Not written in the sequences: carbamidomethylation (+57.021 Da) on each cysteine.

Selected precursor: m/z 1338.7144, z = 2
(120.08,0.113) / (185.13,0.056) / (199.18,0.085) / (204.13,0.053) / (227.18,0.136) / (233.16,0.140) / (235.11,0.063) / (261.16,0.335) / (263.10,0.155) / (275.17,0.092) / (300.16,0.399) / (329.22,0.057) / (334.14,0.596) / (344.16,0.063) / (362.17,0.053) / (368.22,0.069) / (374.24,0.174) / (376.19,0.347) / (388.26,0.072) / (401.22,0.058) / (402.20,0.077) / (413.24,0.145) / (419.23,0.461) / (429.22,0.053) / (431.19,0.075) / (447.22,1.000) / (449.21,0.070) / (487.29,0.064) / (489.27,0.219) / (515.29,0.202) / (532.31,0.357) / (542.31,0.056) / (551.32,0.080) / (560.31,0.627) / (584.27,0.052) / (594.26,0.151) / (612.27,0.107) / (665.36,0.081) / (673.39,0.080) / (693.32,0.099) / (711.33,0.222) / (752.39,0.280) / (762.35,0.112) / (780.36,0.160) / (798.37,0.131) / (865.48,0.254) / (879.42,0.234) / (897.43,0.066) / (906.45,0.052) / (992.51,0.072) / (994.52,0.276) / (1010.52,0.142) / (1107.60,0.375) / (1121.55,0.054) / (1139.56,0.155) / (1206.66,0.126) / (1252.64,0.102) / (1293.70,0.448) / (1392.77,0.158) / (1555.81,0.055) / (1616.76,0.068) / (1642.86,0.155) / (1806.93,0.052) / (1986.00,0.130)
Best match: IADFLIPTYSYVSVIELSNYLAGK, probability 99%
Mods: none
Elemental formula: C127H194N26O37
Calculated monoisotopic mass: 2675.4098 Da
Mass error: +1.7 ppm
Protein: Coproheme decarboxylase (chdC, Q99W24)
Measured neutral mass: 2675.414 Da
Order taken from the database: I1-A2, P7-Y9, S10-Y11, G23-K24
Fragment ions: [(120.08, "Imm-F"), (185.13, "b2"), (199.18, "internal LI-CO"), (204.13, "y2"), (227.18, "internal LI"), (233.16, "internal FL-CO"), (235.11, "internal DF-CO"), (261.16, "internal FL"), (263.10, "internal DF"), (275.17, "y3"), (300.16, "b3"), (334.14, "internal ADF"), (344.16, "internal PTY-H2O"), (362.17, "internal PTY"), (374.24, "internal FLI"), (376.19, "internal DFL"), (388.26, "y4"), (419.23, "a4"), (447.22, "b4"), (449.21, "internal PTYS"), (489.27, "internal DFLI"), (532.31, "a5"), (551.32, "y5"), (560.31, "b5"), (612.27, "internal PTYSY"), (665.36, "y6"), (673.39, "b6"), (711.33, "internal PTYSYV"), (752.39, "y7"), (865.48, "y8"), (994.52, "y9"), (1107.60, "y10"), (1206.66, "y11"), (1293.70, "y12"), (1392.77, "y13"), (1642.86, "y15")]

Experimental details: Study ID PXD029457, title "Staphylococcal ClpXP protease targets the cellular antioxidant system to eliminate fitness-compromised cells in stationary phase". The sample was obtained from Staphylococcus aureus. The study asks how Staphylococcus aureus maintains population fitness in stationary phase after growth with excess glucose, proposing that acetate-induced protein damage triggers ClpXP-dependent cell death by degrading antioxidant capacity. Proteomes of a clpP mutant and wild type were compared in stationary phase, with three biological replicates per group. Digestion enzyme: trypsin. The experiment used Orbitrap Fusion Lumos as its mass spectrometer.